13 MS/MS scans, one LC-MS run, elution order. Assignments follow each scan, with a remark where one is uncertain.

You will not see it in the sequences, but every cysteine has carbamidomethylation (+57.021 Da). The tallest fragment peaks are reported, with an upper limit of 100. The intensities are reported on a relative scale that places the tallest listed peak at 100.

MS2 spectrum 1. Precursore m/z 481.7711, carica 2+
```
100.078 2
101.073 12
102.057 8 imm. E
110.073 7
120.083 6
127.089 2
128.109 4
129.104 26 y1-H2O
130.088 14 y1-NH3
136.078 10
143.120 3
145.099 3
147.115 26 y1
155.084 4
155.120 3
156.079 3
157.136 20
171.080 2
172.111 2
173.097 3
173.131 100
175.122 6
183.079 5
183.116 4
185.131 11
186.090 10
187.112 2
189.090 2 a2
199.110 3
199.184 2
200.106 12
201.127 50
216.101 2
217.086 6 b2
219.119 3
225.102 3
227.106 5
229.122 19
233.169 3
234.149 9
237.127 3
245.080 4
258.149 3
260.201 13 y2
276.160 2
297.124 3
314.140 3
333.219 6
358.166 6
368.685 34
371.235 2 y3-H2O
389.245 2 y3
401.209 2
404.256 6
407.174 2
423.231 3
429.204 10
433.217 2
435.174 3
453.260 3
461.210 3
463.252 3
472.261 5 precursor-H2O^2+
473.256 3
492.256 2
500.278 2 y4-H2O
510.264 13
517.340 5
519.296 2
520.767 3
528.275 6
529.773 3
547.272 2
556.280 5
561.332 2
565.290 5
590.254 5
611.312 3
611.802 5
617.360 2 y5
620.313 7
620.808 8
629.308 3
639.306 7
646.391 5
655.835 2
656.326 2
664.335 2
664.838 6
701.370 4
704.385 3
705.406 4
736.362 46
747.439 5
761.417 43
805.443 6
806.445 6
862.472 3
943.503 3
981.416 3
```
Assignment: TDKVEELK at M+1 [75%]

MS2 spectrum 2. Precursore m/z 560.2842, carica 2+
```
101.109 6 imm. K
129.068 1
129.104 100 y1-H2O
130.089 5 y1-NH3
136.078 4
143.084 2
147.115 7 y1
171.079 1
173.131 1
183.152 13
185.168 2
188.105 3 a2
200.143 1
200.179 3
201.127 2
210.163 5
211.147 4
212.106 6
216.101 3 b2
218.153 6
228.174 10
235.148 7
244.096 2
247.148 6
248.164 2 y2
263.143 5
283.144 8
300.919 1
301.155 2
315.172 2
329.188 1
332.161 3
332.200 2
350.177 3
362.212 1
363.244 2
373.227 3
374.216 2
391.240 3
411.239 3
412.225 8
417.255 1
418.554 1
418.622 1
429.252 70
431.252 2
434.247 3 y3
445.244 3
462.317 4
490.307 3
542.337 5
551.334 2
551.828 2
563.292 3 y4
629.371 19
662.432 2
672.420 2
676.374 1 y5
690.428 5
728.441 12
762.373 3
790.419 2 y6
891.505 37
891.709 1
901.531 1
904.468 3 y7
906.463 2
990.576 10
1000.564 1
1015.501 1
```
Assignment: NTNNLEWTK [90%]

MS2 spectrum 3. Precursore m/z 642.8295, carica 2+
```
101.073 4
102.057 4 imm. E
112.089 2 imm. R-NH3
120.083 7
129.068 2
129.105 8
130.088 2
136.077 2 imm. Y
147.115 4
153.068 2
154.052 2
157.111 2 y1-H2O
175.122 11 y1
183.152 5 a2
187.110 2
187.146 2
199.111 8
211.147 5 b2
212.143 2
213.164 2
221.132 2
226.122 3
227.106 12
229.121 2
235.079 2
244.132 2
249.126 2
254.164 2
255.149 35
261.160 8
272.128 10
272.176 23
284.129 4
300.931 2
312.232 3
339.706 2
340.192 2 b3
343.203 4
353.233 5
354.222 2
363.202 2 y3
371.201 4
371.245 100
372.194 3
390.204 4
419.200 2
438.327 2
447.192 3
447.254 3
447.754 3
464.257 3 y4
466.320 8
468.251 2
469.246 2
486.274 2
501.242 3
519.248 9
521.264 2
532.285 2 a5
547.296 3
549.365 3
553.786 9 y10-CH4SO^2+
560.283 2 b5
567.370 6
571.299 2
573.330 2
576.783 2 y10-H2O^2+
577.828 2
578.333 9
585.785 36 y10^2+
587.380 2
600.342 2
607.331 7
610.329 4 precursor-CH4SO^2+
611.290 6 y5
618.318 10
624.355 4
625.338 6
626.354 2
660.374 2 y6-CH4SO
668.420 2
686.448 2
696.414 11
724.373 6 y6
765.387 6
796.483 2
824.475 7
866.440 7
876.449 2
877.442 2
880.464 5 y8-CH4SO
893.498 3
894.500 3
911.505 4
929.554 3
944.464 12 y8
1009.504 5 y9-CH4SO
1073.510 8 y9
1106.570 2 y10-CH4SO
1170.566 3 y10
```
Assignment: IPEGYIM(ox)TSTR at M+1 [99%]

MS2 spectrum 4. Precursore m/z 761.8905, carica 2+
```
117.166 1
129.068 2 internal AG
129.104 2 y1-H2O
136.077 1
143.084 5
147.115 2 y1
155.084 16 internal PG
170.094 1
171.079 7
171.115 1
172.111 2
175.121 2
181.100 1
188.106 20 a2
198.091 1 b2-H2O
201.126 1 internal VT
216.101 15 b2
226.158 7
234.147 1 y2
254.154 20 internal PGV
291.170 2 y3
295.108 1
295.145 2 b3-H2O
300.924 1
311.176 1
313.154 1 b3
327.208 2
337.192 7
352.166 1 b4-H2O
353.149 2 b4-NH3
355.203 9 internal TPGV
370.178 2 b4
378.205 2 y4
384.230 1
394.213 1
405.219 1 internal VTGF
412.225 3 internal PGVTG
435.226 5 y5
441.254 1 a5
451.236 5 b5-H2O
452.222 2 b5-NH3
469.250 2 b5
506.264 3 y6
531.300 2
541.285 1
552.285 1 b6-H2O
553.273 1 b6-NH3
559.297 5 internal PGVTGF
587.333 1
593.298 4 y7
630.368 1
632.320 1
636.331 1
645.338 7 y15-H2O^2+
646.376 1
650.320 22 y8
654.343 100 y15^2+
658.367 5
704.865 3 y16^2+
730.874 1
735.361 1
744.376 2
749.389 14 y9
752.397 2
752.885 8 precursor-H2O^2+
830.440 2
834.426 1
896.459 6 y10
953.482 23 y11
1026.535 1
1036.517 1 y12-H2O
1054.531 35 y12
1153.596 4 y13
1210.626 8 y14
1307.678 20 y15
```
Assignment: NTPGVTGFVGSAGSGSK [99%]

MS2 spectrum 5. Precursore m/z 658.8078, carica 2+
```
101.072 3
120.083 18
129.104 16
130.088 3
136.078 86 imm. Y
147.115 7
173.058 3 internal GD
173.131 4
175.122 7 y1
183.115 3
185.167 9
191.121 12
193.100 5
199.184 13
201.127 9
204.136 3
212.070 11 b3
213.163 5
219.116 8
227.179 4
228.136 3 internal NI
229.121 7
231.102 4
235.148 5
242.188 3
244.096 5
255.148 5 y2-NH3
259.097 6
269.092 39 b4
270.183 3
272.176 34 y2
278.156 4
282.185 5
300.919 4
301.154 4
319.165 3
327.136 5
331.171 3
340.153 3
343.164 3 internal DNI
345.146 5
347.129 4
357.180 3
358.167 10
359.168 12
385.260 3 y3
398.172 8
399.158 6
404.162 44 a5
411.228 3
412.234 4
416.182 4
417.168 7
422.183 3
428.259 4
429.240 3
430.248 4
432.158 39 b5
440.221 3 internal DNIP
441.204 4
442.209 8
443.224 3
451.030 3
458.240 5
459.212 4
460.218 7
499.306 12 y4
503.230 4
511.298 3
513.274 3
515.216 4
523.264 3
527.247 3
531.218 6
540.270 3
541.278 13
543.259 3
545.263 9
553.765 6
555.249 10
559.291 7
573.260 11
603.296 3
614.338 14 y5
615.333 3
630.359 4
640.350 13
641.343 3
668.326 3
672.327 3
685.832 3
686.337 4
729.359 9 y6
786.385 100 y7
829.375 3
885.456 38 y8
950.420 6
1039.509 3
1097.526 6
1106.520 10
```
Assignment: GN(-nh3)GGYVGDDNIPR [70%]

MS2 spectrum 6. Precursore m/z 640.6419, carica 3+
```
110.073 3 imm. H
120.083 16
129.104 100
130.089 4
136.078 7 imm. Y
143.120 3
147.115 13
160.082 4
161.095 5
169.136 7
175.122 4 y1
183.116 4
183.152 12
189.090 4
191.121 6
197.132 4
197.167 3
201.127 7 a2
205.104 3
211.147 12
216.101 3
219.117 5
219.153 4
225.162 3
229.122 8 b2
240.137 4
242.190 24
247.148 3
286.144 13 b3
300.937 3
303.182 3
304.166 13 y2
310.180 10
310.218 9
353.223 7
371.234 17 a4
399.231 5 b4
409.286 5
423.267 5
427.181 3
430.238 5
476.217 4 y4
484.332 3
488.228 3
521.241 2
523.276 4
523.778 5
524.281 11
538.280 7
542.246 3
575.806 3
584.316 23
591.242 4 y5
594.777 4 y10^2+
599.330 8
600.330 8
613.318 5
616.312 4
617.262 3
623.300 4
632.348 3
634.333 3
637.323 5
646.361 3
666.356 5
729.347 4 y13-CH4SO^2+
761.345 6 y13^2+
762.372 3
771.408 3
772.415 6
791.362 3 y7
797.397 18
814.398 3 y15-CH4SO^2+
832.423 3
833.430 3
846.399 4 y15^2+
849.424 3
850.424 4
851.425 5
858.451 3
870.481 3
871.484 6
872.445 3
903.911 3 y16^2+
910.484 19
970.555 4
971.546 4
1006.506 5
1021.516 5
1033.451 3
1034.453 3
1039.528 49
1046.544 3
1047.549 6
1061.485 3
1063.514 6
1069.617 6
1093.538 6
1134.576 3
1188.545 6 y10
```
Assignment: IDGISVM(ox)PHYTVN(deam)GDER [90%]

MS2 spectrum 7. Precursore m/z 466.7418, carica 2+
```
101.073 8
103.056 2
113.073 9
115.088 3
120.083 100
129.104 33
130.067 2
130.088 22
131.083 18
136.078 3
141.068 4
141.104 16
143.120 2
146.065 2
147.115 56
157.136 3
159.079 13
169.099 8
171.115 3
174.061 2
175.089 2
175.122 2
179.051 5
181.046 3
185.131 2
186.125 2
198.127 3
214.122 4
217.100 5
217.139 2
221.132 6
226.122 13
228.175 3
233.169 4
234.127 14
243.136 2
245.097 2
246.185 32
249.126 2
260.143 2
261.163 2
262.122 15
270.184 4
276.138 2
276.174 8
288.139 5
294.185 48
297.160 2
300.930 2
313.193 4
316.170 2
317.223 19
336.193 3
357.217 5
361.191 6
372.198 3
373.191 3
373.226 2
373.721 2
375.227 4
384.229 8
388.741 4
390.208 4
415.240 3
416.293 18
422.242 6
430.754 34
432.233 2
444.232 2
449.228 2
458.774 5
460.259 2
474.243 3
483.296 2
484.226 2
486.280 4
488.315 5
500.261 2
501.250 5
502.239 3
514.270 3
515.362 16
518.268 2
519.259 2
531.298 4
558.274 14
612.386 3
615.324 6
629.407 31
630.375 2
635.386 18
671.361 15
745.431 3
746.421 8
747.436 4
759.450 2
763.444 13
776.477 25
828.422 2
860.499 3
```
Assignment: no confident match

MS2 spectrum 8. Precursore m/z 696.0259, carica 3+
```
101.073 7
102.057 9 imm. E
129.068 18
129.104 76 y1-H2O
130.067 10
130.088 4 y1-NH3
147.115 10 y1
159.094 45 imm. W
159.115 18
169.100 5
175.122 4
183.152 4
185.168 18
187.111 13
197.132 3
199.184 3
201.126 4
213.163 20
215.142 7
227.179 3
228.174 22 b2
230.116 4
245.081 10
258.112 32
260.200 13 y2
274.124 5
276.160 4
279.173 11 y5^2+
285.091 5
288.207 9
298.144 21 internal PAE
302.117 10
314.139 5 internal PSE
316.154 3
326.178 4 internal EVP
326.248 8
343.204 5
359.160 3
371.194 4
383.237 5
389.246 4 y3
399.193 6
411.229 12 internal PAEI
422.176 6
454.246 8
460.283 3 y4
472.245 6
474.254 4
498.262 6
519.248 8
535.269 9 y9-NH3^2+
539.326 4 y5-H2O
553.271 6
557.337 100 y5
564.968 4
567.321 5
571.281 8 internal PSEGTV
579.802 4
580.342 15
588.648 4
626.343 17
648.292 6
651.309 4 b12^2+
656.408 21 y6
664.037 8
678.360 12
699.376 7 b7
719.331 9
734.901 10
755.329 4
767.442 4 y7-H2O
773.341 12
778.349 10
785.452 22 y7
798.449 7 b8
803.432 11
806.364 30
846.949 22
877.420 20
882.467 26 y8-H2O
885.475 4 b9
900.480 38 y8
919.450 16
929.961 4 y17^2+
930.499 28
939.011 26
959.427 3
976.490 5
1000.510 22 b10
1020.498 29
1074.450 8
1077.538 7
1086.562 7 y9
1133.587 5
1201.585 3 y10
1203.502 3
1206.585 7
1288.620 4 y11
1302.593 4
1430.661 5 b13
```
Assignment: VKPSEGTVSDWDEVPAEIK [99%]

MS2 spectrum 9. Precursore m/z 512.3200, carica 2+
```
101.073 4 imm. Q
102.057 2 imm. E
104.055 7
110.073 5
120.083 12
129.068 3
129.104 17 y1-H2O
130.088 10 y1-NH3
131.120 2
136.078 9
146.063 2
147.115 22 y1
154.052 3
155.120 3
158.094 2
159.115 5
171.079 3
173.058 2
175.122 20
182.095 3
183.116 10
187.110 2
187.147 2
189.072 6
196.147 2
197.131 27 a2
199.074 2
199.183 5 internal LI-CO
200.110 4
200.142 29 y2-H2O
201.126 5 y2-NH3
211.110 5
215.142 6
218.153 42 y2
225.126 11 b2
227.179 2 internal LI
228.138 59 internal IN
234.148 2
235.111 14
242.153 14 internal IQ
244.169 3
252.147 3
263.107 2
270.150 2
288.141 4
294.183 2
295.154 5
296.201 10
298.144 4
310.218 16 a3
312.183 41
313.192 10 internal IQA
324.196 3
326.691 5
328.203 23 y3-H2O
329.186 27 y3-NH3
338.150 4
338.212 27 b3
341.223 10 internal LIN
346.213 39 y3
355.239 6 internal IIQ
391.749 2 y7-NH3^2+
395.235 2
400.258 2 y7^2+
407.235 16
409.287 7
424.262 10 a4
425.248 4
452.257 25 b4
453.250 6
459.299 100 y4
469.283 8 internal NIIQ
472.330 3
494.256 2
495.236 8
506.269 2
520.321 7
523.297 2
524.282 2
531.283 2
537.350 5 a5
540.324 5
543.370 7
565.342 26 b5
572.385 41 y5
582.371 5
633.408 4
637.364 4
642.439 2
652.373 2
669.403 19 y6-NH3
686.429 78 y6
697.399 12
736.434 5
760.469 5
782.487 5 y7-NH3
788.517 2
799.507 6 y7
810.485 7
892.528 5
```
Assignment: (pyro)-ELINIIQAK [75%]

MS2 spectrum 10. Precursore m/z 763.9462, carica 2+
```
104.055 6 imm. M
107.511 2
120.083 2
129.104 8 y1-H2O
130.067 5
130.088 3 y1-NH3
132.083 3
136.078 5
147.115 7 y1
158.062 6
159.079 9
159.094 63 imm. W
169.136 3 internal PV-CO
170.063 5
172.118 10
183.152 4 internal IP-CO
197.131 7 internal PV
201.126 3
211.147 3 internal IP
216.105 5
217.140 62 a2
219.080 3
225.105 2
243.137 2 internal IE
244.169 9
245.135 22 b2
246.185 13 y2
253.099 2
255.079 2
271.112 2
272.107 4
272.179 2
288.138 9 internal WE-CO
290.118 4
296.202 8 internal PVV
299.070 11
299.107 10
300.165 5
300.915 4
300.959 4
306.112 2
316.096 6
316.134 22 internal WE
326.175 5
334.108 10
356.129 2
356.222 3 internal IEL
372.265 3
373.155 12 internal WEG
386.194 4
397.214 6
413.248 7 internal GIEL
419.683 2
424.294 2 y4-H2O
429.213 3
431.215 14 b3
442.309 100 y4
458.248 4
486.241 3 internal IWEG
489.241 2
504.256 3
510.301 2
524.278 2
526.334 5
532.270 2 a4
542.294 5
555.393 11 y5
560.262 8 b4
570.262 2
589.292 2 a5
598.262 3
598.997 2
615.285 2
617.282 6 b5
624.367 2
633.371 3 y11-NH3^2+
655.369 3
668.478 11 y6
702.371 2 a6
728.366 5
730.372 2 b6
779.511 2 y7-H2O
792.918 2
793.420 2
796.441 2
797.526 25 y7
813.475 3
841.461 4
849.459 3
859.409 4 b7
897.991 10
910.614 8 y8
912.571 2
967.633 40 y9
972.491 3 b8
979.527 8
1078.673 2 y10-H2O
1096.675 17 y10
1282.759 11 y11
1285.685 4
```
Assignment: MIWEGIELIPVVK [99%]

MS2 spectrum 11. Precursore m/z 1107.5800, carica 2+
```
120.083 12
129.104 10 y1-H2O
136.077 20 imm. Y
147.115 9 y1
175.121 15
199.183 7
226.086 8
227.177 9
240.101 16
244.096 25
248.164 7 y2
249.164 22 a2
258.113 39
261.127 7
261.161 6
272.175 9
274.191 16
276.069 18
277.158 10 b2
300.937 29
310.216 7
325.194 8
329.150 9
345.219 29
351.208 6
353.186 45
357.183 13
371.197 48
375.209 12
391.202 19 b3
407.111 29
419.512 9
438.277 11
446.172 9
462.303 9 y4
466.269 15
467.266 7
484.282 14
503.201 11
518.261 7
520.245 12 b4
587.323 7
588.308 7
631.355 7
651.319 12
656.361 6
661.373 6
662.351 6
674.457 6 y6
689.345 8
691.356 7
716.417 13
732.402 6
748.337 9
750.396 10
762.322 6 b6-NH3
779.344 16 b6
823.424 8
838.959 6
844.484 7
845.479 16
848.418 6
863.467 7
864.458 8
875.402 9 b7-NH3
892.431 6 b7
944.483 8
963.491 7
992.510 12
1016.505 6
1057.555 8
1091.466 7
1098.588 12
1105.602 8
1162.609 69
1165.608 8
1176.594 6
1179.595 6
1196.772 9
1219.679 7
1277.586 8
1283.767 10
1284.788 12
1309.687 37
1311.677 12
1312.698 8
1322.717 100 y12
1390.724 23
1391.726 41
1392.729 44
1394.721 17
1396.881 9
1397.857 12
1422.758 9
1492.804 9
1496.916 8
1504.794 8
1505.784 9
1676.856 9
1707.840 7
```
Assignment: YINEW(ox)GIPAYDAMVLTLTK [75%]

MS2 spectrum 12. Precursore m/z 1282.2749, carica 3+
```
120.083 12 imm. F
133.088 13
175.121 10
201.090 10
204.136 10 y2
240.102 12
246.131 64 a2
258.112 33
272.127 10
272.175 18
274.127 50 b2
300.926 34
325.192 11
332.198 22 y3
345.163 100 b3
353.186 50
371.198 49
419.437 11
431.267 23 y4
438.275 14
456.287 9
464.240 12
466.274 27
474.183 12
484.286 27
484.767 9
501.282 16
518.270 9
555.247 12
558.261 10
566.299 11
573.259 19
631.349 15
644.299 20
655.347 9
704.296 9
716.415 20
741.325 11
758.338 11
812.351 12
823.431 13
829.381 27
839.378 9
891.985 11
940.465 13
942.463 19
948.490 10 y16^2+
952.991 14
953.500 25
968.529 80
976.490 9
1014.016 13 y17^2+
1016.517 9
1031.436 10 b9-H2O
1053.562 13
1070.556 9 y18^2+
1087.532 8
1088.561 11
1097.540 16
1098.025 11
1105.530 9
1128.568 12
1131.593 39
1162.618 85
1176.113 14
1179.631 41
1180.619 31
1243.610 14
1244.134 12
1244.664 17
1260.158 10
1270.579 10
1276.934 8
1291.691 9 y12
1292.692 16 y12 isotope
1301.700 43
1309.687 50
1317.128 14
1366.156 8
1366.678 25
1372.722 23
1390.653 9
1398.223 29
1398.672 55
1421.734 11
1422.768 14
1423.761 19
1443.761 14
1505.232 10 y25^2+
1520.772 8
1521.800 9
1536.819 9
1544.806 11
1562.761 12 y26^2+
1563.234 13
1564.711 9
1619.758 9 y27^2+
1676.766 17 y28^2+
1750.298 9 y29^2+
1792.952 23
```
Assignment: CLAFNNDN(deam)VYM(ox)TEDIMDFWRPLYSETAVVQGK at M+1 [60%]; or CLAFNN(deam)DNVYM(ox)TEDIMDFWRPLYSETAVVQGK at M+1 [20%]

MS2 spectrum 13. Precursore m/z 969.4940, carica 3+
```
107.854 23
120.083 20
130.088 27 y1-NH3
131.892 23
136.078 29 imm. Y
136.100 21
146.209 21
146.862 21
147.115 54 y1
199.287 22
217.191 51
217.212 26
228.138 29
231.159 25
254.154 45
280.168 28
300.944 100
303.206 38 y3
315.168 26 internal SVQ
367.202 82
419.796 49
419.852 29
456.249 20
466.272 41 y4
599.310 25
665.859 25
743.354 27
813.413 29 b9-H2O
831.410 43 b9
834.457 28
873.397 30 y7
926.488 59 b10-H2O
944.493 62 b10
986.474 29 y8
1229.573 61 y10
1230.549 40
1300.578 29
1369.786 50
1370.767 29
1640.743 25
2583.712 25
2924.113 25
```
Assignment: ISVQGTGMGIPSISIYANELM(ox)MEYGVK at M+2 [45%]; or ISVQGTGMGIPSISIYANELMM(ox)EYGVK at M+2 [40%]

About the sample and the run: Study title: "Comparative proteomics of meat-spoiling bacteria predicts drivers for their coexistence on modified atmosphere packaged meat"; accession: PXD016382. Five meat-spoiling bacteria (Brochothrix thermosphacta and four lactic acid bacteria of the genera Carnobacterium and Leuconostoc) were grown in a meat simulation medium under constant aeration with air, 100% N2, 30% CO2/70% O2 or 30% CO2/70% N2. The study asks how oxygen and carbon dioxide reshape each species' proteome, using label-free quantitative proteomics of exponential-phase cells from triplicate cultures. Recorded for this sample: material: bacterial cells; medium: meat simulation medium; time: exponential growth phase. Protein digestion was performed with trypsin. Note that the data were acquired on Q Exactive HF-X with HCD fragmentation.